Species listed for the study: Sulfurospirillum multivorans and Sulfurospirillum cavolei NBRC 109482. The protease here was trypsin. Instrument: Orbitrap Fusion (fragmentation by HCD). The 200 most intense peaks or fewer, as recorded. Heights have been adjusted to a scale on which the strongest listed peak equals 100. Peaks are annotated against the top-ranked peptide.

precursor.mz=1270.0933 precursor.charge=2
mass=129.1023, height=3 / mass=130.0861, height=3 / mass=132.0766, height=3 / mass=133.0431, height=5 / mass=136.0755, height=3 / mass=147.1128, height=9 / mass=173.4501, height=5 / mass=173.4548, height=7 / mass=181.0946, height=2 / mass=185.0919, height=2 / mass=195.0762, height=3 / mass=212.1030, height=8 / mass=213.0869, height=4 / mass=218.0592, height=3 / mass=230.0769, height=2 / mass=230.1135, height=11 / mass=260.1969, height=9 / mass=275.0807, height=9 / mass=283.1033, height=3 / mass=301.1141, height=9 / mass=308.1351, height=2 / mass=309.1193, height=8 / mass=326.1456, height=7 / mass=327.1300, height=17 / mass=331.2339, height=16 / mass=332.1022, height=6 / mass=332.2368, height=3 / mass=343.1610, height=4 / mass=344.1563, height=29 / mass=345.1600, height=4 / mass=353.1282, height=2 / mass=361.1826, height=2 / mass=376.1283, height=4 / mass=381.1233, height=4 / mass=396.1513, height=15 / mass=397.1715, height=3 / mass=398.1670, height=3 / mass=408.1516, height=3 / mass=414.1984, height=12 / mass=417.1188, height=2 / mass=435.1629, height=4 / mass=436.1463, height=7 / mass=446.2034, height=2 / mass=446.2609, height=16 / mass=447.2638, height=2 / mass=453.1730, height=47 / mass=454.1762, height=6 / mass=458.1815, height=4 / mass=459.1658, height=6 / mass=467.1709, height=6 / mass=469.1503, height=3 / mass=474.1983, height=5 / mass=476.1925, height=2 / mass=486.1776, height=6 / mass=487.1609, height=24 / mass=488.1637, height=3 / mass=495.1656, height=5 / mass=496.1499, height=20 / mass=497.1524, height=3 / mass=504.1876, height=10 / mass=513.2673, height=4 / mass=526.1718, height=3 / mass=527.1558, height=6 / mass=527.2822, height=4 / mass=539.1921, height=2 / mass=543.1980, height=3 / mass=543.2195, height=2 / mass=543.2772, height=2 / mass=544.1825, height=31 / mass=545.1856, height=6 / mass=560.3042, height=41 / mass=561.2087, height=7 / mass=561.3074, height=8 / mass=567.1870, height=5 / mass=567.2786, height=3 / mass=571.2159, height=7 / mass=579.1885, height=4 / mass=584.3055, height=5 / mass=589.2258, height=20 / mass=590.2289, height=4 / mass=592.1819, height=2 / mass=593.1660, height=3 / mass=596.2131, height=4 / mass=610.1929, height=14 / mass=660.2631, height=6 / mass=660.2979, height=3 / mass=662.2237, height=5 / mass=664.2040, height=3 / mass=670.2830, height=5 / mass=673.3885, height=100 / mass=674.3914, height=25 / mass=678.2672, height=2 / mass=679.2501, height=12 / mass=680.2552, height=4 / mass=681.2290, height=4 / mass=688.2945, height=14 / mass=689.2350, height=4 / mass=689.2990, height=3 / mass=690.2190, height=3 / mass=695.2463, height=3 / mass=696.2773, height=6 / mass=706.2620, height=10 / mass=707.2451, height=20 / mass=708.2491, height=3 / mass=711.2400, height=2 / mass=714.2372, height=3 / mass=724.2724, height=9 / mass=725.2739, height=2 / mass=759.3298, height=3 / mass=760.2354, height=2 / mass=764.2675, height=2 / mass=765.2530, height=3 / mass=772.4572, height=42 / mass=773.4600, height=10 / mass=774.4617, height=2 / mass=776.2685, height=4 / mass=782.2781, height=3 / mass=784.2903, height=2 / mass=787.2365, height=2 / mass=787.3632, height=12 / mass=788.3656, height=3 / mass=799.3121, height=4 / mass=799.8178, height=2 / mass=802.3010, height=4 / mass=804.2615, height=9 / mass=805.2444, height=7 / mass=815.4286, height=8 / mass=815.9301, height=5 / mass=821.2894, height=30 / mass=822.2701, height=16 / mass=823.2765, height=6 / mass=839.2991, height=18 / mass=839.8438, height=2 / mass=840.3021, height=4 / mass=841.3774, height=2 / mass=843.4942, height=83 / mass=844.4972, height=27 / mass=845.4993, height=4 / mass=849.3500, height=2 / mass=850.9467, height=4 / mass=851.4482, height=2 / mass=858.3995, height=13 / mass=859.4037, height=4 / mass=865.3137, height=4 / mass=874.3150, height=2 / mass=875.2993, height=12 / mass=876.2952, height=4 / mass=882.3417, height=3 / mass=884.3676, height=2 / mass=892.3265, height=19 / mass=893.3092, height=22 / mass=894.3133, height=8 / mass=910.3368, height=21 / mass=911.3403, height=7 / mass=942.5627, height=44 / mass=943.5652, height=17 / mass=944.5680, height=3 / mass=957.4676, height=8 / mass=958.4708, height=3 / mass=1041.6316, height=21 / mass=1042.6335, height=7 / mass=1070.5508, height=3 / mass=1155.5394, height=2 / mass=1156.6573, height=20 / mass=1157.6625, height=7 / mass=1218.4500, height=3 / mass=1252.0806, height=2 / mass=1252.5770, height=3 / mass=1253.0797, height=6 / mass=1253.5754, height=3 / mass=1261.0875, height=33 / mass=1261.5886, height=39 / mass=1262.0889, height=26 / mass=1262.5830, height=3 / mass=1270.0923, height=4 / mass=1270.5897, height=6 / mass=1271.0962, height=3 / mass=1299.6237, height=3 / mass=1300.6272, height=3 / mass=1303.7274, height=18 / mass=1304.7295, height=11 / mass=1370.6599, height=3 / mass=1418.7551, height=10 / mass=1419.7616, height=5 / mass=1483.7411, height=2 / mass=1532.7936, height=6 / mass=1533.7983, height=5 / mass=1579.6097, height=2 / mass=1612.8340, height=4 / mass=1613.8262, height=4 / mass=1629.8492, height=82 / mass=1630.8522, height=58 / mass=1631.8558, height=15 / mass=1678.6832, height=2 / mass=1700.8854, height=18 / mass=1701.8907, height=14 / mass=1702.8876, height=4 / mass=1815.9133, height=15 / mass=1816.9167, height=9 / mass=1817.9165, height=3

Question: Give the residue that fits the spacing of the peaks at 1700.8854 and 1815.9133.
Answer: The gap amounts to 115.0279; the matching residue is aspartate (D) at residue mass 115.0269.

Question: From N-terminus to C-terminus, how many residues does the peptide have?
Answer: The peptide is 23 residues long.

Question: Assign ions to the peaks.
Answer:
147.1128,y1+ +K
260.1969,y2+ +I
331.2339,y3+ +A
446.2609,y4+ +D
560.3042,y5+ +N
673.3885,y6+ +L
772.4572,y7+ +V
843.4942,y8+ +A
942.5627,y9+ +V
1041.6316,y10+ +V
1156.6573,y11+ +D
1303.7274,y12+ +F
1418.7551,y13+ +D
1532.7936,y14+ +N
1629.8492,y15+ +P
815.4286,y15++
1700.8854,y16+ +A
850.9467,y16++
1815.9133,y17+ +D
1155.5394,y21++
230.1135,b2+ +QT
344.1563,b3+ +N
504.1876,b4+ +C(+57.02)
561.2087,b5+ +G
724.2724,b6+ +Y
839.2991,b7+ +D
910.3368,b8+ +A
129.1023,y1-H2O+
130.0861,y1-NH3+
543.2772,y5-NH3+
1612.8340,y15-NH3+
212.1030,b2-H2O+
213.0869,b2-NH3+
326.1456,b3-H2O+
327.1300,b3-NH3+
486.1776,b4-H2O+
487.1609,b4-NH3+
543.1980,b5-H2O+
544.1825,b5-NH3+
706.2620,b6-H2O+
707.2451,b6-NH3+
821.2894,b7-H2O+
822.2701,b7-NH3+
892.3265,b8-H2O+
893.3092,b8-NH3+
1218.4500,b11-H2O+
1579.6097,b14-H2O+
1678.6832,b15-H2O+
476.1925,a4+
696.2773,a6+
882.3417,a8+
1261.0875,p-H2O++
1270.0923,p++
218.0592,internal C(+57.02)G
230.0769,internal ND
275.0807,internal NC(+57.02)
301.1141,internal NDA
332.1022,internal NC(+57.02)G
343.1610,internal LND
376.1283,internal TNC(+57.02)
381.1233,internal C(+57.02)GY
398.1670,internal DAPN
414.1984,internal LNDA
474.1983,internal PNDF
495.1656,internal NC(+57.02)GY
496.1499,internal C(+57.02)GYD
589.2258,internal PNDFD
688.2945,internal PNDFDV
133.0431,Imm-C(cam)
136.0755,Imm-Y
332.2368,y3+ isotope
345.1600,b3+ isotope
447.2638,y4+ isotope
488.1637,b4-NH3+ isotope
497.1524,internal C(+57.02)GYD isotope
545.1856,b5-NH3+ isotope
561.3074,y5+ isotope
590.2289,internal PNDFD isotope
674.3914,y6+ isotope
689.2990,internal PNDFDV isotope
708.2491,b6-NH3+ isotope
725.2739,b6+ isotope
773.4600,y7+ isotope
774.4617,y7+ 2nd isotope
815.9301,y15++ isotope
823.2765,b7-NH3+ isotope
840.3021,b7+ isotope
844.4972,y8+ isotope
845.4993,y8+ 2nd isotope
851.4482,y16++ isotope
894.3133,b8-NH3+ isotope
911.3403,b8+ isotope
943.5652,y9+ isotope
944.5680,y9+ 2nd isotope
1042.6335,y10+ isotope
1157.6625,y11+ isotope
1261.5886,p-H2O++ isotope
1262.0889,p-H2O++ 2nd isotope
1262.5830,p-H2O++ 3rd isotope
1270.5897,p++ isotope
1271.0962,p++ 2nd isotope
1304.7295,y12+ isotope
1419.7616,y13+ isotope
1533.7983,y14+ isotope
1613.8262,y15-NH3+ isotope
1630.8522,y15+ isotope
1631.8558,y15+ 2nd isotope
1701.8907,y16+ isotope
1702.8876,y16+ 2nd isotope
1816.9167,y17+ isotope
1817.9165,y17+ 2nd isotope

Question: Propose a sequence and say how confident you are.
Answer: QTNC(+57.02)GYDAPNDFDVVAVLNDAIK
Estimated confidence: confident, 99%
Other possibilities: n/a

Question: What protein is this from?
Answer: Ferritin-like protein (SMUL_1347, A0AA86DXX3, Sulfurospirillum multivorans), residues 89 to 111.